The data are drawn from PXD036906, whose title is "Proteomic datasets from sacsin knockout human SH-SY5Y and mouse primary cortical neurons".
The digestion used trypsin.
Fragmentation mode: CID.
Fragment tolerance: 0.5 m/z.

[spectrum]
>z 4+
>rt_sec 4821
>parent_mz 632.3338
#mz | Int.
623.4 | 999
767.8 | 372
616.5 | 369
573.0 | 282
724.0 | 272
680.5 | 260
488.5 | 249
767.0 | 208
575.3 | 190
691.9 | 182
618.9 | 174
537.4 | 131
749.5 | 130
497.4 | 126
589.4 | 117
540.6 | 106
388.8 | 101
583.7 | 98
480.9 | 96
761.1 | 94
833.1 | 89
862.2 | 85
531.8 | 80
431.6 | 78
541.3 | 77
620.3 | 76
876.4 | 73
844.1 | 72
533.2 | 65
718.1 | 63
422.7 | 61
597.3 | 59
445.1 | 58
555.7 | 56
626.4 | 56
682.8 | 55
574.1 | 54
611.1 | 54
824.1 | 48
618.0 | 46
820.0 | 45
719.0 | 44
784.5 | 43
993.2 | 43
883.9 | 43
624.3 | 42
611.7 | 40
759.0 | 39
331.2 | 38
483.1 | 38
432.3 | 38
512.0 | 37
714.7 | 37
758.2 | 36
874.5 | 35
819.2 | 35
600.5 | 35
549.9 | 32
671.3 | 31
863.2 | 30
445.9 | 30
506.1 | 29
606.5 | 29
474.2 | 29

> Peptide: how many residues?
It has 19 residues.

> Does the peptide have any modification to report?
Yes, it bears a TMT 6/10/11-plex tag on the N-terminus and a TMT 6/10/11-plex tag on K19.

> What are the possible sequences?
(+229.16)-TSDVETMSSQSALALDERK(+229.16)
Estimated probability: 0.99

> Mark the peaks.
388.8,y(4)++
480.9,y(6)++
537.4,y(7)++
573.0,y(8)++
616.5,y(9)++
680.5,y(10)++
724.0,y(11)++
767.8,y(12)++
833.1,y(13)++
589.4,y(14)+++
533.2,b(3)
497.4,b(7)++
691.9,b(11)++
575.3,b(9)-H2O++

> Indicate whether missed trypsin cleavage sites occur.
1, on the C-terminal side of R18.